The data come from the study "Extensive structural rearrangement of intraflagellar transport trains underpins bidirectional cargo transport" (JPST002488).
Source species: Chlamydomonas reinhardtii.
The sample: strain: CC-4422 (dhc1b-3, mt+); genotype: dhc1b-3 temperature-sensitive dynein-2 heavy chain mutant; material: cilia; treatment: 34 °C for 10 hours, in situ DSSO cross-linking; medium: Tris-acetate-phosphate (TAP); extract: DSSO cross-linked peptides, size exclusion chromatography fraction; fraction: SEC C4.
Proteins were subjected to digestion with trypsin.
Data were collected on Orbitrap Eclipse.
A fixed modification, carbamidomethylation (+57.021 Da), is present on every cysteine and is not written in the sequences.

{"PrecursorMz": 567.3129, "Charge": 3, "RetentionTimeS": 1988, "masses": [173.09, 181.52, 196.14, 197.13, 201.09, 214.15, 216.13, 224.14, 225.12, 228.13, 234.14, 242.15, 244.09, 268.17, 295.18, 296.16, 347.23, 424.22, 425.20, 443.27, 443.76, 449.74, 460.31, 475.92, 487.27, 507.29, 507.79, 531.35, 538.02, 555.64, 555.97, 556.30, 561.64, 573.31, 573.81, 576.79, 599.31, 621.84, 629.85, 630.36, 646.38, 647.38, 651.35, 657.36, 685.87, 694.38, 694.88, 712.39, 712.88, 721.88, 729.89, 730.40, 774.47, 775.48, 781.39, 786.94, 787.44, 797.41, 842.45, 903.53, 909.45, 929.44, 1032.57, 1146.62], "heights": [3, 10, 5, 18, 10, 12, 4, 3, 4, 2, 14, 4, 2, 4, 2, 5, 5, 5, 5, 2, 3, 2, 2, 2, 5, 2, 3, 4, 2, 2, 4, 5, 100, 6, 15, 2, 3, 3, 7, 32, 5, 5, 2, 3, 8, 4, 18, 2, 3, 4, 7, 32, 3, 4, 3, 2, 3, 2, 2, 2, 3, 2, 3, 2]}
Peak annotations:
234.14,y2 +SK
347.23,y3 +L
460.31,y4 +L
531.35,y5 +A
646.38,y6 +D
774.47,y7 +K
573.31,y10 2+ +NEQ
629.85,y11 2+ +L
694.38,y12 2+ +E
729.89,y13 2+ +A
242.15,b2 +QL
216.13,y2-H2O
507.29,y9-H2O 2+
224.14,b2-H2O
225.12,b2-NH3
295.18,b3-H2O
296.16,b3-NH3
424.22,b4-H2O
425.20,b4-NH3
651.35,b6-H2O
214.15,a2
173.09,int. AE-CO
201.09,int. AE
228.13,int. LN
244.09,int. NE
Top candidate: QLAELNEQKDALLSK, high, 99%
Calculated mass: 1698.9152 Da
Intensity explained: 27%
Bond coverage: 10 of 14
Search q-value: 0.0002
From protein: Uncharacterized protein (CHLRE_09g407750v5, A8J7T8)
Location: 14-28